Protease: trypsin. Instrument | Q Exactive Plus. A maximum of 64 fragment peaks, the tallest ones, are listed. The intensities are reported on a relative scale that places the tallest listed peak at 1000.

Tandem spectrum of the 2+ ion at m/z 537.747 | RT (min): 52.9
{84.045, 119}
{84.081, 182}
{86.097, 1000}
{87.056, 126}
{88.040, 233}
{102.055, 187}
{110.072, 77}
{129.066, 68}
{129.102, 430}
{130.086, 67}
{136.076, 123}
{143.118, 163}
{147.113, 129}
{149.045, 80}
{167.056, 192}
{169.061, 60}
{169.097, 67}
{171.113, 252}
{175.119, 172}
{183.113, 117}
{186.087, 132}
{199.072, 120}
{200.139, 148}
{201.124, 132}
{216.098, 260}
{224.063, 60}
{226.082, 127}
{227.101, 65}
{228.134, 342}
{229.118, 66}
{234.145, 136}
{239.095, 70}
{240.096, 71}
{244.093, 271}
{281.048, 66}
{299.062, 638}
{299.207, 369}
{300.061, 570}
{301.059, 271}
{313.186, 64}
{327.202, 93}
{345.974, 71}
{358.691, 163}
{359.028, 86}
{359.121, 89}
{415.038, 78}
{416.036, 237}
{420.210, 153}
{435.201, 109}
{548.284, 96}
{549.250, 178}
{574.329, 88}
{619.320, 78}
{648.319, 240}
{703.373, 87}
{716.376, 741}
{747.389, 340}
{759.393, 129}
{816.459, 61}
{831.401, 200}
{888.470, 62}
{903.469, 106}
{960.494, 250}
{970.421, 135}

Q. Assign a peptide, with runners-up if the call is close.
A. NEDPAIMER
Reliability: 99%

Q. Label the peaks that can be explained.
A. 84.045 = imm. E-H2O, 86.097 = imm. L/I, 87.056 = a_1, 88.040 = imm. D, 102.055 = imm. E, 175.119 = y_1, 216.098 = a_2, 226.082 = b_2-H2O, 244.093 = b_2, 358.691 = y_6^2+, 359.121 = b_3, 435.201 = y_3, 548.284 = y_4, 619.320 = y_5, 716.376 = y_6, 831.401 = y_7

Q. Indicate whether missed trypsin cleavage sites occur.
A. No missed cleavages.